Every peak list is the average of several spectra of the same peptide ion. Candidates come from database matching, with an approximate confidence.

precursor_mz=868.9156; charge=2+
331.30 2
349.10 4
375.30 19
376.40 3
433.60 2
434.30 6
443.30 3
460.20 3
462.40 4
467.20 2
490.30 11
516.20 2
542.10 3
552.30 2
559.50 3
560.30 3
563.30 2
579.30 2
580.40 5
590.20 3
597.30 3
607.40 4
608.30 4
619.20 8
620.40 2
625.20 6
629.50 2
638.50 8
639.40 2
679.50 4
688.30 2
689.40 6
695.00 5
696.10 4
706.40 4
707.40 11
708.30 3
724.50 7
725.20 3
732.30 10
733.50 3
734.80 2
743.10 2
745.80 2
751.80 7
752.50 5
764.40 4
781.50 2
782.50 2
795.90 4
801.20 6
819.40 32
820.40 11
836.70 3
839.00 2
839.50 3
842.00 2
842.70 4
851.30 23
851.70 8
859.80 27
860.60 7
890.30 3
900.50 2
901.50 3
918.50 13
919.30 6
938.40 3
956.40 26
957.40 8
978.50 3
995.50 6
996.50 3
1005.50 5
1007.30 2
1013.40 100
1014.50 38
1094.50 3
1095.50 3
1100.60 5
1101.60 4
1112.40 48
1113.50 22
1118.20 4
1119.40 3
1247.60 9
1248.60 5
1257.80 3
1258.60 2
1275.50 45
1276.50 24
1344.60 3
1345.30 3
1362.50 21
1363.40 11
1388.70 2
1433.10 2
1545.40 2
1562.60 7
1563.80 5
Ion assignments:
| m/z | ion |
|---|---|
| 375.30 | y3 +AER |
| 490.30 | y4 +D |
| 619.20 | y5 +E |
| 732.30 | y6 +I |
| 819.40 | y7 +S |
| 956.40 | y8 +H |
| 1013.40 | y9 +G |
| 1112.40 | y10 +V |
| 1275.50 | y11 +Y |
| 1388.70 | y12 +I |
| 349.10 | b3 +FSN |
| 625.20 | b5 +IY |
| 724.50 | b6 +V |
| 781.50 | b7 +G |
| 918.50 | b8 +H |
| 1005.50 | b9 +S |
| 1247.60 | b11 +IE |
| 1362.50 | b12 +D |
| 1562.60 | b14 +AE |
| 938.40 | y8-H2O |
| 995.50 | y9-H2O |
| 1094.50 | y10-H2O |
| 1095.50 | y10-NH3 |
| 608.30 | b5-NH3 |
| 706.40 | b6-H2O |
| 707.40 | b6-NH3 |
| 764.40 | b7-NH3 |
| 900.50 | b8-H2O |
| 901.50 | b8-NH3 |
| 1100.60 | b10-H2O |
| 1344.60 | b12-H2O |
| 434.30 | a4 |
| 597.30 | a5 |
| 859.80 | prec-H2O^2 |
| 376.40 | y3+i |
| 708.30 | b6-NH3+i |
| 820.40 | y7+i |
| 957.40 | y8+i |
| 1014.50 | y9+i |
| 1113.50 | y10+i |
| 1248.60 | b11+i |
| 1276.50 | y11+i |
| 1363.40 | b12+i |
Interpretation: FSNIYVGHSIEDAER (99%)
Matched intensity: 73% | From protein: Calnexin homolog (cal1, P36581) | Position in protein: 401-415 | Taxon: Schizosaccharomyces pombe

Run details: Species sampled: Schizosaccharomyces pombe. The fragmentation method was CID. Fragment masses are of low resolution, good to about 0.5 m/z.